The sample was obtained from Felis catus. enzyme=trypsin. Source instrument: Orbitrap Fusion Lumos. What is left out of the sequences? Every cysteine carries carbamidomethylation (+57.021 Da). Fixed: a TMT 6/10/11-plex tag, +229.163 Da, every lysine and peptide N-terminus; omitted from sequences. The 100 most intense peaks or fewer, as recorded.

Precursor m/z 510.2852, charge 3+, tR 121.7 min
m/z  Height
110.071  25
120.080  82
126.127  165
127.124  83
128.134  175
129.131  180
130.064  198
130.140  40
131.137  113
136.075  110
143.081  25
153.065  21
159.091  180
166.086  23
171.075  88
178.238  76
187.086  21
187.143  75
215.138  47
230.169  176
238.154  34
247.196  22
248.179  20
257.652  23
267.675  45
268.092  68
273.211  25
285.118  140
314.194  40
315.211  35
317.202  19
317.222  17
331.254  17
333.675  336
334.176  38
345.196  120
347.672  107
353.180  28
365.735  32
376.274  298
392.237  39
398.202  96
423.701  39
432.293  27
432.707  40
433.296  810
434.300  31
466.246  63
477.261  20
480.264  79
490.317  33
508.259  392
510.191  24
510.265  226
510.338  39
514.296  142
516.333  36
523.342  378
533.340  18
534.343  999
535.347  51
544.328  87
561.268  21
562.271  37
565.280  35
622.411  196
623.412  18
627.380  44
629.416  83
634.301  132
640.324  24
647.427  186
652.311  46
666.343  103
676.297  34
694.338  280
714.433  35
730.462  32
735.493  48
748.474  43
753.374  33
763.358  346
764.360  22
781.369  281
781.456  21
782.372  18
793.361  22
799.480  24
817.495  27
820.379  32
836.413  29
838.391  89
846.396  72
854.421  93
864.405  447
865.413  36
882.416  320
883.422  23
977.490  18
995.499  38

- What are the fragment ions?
  y1: 376.274
y2: 433.296
y3: 534.343
y3++: 267.675
y4: 647.427
y5: 748.474
b1: 345.196
b2: 508.259
b3: 694.338
b4: 781.369
b5: 882.416
b6: 995.499
y3-H2O: 516.333
y4-H2O: 629.416
y4-H2O++: 315.211
y5-H2O: 730.462
y5-H2O++: 365.735
y6-H2O: 817.495
b4-H2O: 763.358
b5-H2O: 864.405
b6-H2O: 977.490
a1: 317.202
a2: 480.264
a3: 666.343
a4: 753.374
a5: 854.421
int. TL-CO: 187.143
int. TL: 215.138
imm(Y): 136.075
imm(W): 159.091
cleaved tag: 230.169
reporter ion: 126.127
reporter ion: 127.124
reporter ion: 128.134
reporter ion: 129.131
reporter ion: 130.140
reporter ion: 131.137
y2 iso1: 434.300
y3 iso1: 535.347
b4-H2O iso1: 764.360
b4 iso1: 782.372
b5-H2O iso1: 865.413
b5 iso1: 883.422

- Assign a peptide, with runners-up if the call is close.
  DYWSTLTGK
Confidence in the match: 0.99

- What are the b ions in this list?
  b1, b2, b3, b4, b5 and b6.